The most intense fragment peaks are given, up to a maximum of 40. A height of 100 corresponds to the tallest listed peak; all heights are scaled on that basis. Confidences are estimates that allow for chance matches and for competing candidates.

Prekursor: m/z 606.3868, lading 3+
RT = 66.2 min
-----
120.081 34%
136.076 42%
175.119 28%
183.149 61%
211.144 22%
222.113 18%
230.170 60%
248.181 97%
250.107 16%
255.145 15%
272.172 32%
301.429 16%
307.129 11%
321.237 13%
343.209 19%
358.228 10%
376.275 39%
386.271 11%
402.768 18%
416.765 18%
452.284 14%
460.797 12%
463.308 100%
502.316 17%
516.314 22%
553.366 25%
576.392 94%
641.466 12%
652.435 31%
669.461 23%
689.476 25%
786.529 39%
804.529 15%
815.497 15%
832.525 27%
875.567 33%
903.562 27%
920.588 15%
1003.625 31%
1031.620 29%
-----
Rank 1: (+229.16)-RIAVYAQPIISK(+229.16), probability 0.99
Modified residues: a TMT 6/10/11-plex tag on the N-terminus and a TMT 6/10/11-plex tag on K12; Chemical formula: C79[13C]8H147N19[15N]2O20; Mass error: +2.5 ppm; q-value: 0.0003; From protein: Ryanodine receptor 3 (Ryr3, A2AGL3); Order not shown by the fragments: I2-V4
Marked peaks:
-----
120.081 34% "unassigned"
136.076 42% "imm Y"
175.119 28% "unassigned"
183.149 61% "int. PI-CO"
211.144 22% "int. PI"
222.113 18% "unassigned"
230.170 60% "tag ion"
248.181 97% "unassigned"
250.107 16% "unassigned"
255.145 15% "unassigned"
272.172 32% "unassigned"
301.429 16% "unassigned"
307.129 11% "unassigned"
321.237 13% "unassigned"
343.209 19% "unassigned"
358.228 10% "unassigned"
376.275 39% "y1"
386.271 11% "b1"
402.768 18% "unassigned"
416.765 18% "b5(2+)"
452.284 14% "b6(2+)"
460.797 12% "unassigned"
463.308 100% "y2"
502.316 17% "unassigned"
516.314 22% "b7(2+)"
553.366 25% "b3-NH3"
576.392 94% "y3"
641.466 12% "a4"
652.435 31% "b4-NH3"
669.461 23% "b4"
689.476 25% "y4"
786.529 39% "y5"
804.529 15% "a5"
815.497 15% "b5-NH3"
832.525 27% "b5"
875.567 33% "a6"
903.562 27% "b6"
920.588 15% "unassigned"
1003.625 31% "a7"
1031.620 29% "b7"
-----

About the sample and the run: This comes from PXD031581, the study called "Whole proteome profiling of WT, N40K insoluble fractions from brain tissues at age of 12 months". The sample is from Mus musculus. Sample conditions: run type: fraction series; material: hippocampus; time: 12 months of age; extract: RIPA-insoluble fraction (8 M urea, 2% SDS); tmt mix: wild type and N40K transgenic; fraction: 29. Cleaved with trypsin. These are HCD spectra acquired on Q Exactive HF.